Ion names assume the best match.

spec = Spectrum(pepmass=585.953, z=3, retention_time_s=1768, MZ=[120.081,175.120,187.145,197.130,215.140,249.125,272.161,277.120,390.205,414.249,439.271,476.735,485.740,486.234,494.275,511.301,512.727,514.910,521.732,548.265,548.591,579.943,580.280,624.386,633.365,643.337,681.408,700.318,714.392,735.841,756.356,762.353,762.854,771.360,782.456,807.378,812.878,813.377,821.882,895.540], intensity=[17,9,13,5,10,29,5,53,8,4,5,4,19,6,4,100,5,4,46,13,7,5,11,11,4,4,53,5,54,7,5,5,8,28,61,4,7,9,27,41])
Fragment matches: y1 175.120, y6 714.392, y12++ 700.318, y13++ 735.841, y14++ 771.360, y15++ 821.882, b2 215.140, y14-H2O++ 762.353, y15-H2O++ 812.878, y15-NH3++ 813.377, b2-H2O 197.130, a2 187.145, prec-H2O+++ 579.943, prec-NH3+++ 580.280, imm. F 120.081, y14-H2O++ M+1 762.854
Possible sequences: {"LTAANISFADPQSNIR, carrying a calcium ion in place of two protons (+37.947 Da) at an undetermined site": "40%"}
Precursor neutral mass: 1754.837 Da

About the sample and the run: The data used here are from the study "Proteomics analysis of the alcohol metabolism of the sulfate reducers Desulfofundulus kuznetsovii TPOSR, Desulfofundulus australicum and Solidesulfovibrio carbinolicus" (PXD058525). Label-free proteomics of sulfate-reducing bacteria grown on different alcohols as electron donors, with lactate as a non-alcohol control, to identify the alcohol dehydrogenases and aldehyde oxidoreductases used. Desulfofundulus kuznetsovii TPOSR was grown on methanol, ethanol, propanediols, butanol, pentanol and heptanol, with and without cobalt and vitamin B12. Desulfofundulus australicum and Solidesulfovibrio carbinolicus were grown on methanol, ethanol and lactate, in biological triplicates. Recorded for this sample: material: cells; genotype: wild type; treatment: electron donor: methanol; dose: 20 mM; medium: sulfate basal medium with cobalt and vitamin B12; time: mid-exponential phase. The proteins had been digested by trypsin. Instrument used: Orbitrap Exploris 480. Fragmentation used: HCD.